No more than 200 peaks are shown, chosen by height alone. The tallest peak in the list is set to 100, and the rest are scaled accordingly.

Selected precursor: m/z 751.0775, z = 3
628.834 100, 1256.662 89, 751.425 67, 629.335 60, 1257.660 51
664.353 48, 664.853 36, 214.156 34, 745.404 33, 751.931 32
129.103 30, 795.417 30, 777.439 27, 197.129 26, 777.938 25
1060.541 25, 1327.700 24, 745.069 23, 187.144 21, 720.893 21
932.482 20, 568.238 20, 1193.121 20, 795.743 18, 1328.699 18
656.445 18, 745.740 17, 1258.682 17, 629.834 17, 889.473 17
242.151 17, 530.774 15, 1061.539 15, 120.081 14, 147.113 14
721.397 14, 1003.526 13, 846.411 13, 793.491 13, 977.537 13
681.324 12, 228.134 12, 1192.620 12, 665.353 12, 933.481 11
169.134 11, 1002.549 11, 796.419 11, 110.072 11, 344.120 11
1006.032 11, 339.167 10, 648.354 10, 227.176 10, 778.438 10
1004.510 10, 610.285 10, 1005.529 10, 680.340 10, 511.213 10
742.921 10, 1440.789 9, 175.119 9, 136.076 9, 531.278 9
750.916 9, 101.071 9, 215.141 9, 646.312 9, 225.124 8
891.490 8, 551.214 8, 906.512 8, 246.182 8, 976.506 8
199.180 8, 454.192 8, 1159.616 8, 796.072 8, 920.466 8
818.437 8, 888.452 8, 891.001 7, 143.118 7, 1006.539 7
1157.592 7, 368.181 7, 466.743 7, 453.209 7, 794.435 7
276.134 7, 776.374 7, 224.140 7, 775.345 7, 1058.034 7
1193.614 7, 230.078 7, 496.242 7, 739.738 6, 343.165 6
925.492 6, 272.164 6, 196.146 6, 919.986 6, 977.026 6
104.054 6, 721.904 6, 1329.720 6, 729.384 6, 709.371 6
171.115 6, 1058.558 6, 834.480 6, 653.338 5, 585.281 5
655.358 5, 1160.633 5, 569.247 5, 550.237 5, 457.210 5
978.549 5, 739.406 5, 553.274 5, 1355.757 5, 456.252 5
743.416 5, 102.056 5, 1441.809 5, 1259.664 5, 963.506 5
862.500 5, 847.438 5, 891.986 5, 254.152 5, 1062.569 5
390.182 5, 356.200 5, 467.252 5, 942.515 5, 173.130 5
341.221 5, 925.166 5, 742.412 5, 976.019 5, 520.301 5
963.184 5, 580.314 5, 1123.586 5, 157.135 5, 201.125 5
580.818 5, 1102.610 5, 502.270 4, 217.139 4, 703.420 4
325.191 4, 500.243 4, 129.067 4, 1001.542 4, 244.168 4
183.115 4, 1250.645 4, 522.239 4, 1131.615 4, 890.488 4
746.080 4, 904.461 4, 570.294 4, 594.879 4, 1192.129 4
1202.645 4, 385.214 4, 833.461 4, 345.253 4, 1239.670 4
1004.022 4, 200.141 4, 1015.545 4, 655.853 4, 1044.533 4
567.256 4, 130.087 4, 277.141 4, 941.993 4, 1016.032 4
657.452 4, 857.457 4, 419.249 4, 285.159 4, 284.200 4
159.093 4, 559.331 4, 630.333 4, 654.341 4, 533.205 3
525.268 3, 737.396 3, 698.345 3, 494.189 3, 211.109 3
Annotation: 101.071 -> a1, 104.054 -> immonium M, 110.072 -> immonium H, 120.081 -> immonium F, 129.067 -> int. GA, 143.118 -> int. GI-28, 169.134 -> int. PV-28, 171.115 -> int. GI, 175.119 -> y1, 187.144 -> int. TL-28, 197.129 -> int. PV, 199.180 -> int. IL-28, 200.141 -> int. LN-28, 214.156 -> a2, 215.141 -> int. TL, 224.140 -> b2-18, 225.124 -> b2-17, 227.176 -> int. IL, 228.134 -> int. LN, 230.078 -> int. ND, 242.151 -> b2, 254.152 -> int. PVG, 276.134 -> int. FQ, 284.200 -> int. GIL, 325.191 -> int. APVG, 339.167 -> b3-17, 341.221 -> int. GGIL, 343.165 -> int. LND, 344.120 -> int. NDGG, 419.249 -> y3, 453.209 -> b4-18, 454.192 -> b4-17, 466.743 -> y7^2, 511.213 -> b5-17, 530.774 -> y9^2, 531.278 -> y9^2 iso1, 567.256 -> b6-18, 568.238 -> b6-17, 580.314 -> y10^2, 580.818 -> y10^2 iso1, 628.834 -> y11^2, 629.335 -> y11^2 iso1, 629.834 -> y11^2 iso2, 630.333 -> y11^2 iso3, 648.354 -> y5, 664.353 -> y12^2, 664.853 -> y12^2 iso1, 665.353 -> y12^2 iso2, 680.340 -> b7-18, 681.324 -> b7-17, 698.345 -> b7, 720.893 -> y13^2, 721.397 -> y13^2 iso1, 721.904 -> y13^2 iso2, 745.069 -> precursor-18^3, 745.404 -> precursor-18^3 iso1, 745.740 -> precursor-18^3 iso2, 746.080 -> precursor-18^3 iso3, 777.439 -> y14^2, 777.938 -> y14^2 iso1, 778.438 -> y14^2 iso2, 795.417 -> y6, 796.419 -> y6 iso1, 857.457 -> b17-18^2, 862.500 -> y16^2, 891.001 -> y17^2, 906.512 -> b9-18, 932.482 -> y7, 933.481 -> y7 iso1, 977.537 -> b10-18, 1003.526 -> y8, 1005.529 -> y19^2, 1006.032 -> y19^2 iso1, 1006.539 -> y19^2 iso2, 1060.541 -> y9, 1061.539 -> y9 iso1, 1159.616 -> y10, 1256.662 -> y11, 1257.660 -> y11 iso1, 1327.700 -> y12, 1328.699 -> y12 iso1, 1440.789 -> y13
Top hit: QLNDGGILLAPVGAHFQTLMR, 0.65; or QLNDGGILIAPVGAHFQTLMR, 0.30
The sequence fits with Ile and with Leu.
Observed mass: 2250.211 Da

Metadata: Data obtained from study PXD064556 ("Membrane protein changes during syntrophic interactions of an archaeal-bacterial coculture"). Species listed for the study: Nitratidesulfovibrio vulgaris str. Hildenborough and Methanococcus maripaludis S2. Experimental condition: treatment: monoculture; material: whole cells; medium: CCMA medium, anaerobic, 37 °C; time: stationary phase. enzyme=trypsin. Fragmentation: HCD; instrument: Orbitrap Exploris 480.